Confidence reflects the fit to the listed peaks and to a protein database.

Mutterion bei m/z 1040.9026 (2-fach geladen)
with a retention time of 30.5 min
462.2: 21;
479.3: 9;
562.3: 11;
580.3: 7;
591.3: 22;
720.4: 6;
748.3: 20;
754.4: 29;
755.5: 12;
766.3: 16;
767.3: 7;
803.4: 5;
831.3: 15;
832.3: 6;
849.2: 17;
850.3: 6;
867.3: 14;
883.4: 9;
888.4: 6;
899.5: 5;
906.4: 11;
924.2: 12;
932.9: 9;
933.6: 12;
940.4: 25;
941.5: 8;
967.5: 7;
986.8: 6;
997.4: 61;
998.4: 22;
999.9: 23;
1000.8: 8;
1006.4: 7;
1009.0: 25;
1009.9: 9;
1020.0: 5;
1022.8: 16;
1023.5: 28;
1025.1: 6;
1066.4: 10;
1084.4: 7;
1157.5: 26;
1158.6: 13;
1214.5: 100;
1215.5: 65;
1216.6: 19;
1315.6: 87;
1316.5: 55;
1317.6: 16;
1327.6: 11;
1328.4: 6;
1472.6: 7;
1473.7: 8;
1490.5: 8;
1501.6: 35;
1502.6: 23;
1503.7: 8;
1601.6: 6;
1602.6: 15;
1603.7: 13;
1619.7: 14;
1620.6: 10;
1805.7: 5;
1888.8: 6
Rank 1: TDM[Oxidation]DTWTGC[Carbamidomethyl]GGEYEWTR
Confidence: very high
Other candidates: none in contention
Modified residues: oxidation on M3 and carbamidomethylation on C9
Formula: C87H121N23O33S2
Error: -1.5 ppm
Intensity explained: 76%
Bond coverage: 13 of 16
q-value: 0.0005
Residues whose order the peaks leave open: T1-D2, M3-D4, T16-R17
Peak labels:
462.2 → y3
479.3 → b4
562.3 → b5-H2O
580.3 → b5
591.3 → y4
748.3 → b6-H2O
754.4 → y5
755.5 → y5 M+1
766.3 → b6
767.3 → b6 M+1
849.2 → b7-H2O
850.3 → b7-H2O M+1
867.3 → b7
883.4 → y6
906.4 → b8-H2O
932.9 → y15 2+
940.4 → y7
941.5 → y7 M+1
997.4 → y8
998.4 → y8 M+1
1066.4 → b9-H2O
1084.4 → b9
1157.5 → y9
1158.6 → y9 M+1
1214.5 → y10
1215.5 → y10 M+1
1315.6 → y11
1316.5 → y11 M+1
1327.6 → b12
1328.4 → b12 M+1
1472.6 → b13-H2O
1490.5 → b13
1501.6 → y12
1502.6 → y12 M+1
1601.6 → b14-H2O
1602.6 → y13 or b14-NH3
1619.7 → b14
1620.6 → b14 M+1
1805.7 → b15
1888.8 → b16-H2O

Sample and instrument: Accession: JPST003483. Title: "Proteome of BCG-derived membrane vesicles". Organism: Mycobacterium tuberculosis variant bovis BCG. The proteomes of membrane vesicles (extracellular vesicles) from Mycobacterium bovis BCG were compared between two culture conditions: static culture in Sauton's medium, used for vaccine production, and planktonic culture in Mueller-Hinton II broth. Two samples came from each condition. Enzyme: trypsin. These spectra were measured on LTQ Orbitrap Velos Pro. Low-resolution MS/MS; allow 0.5 m/z on fragment masses.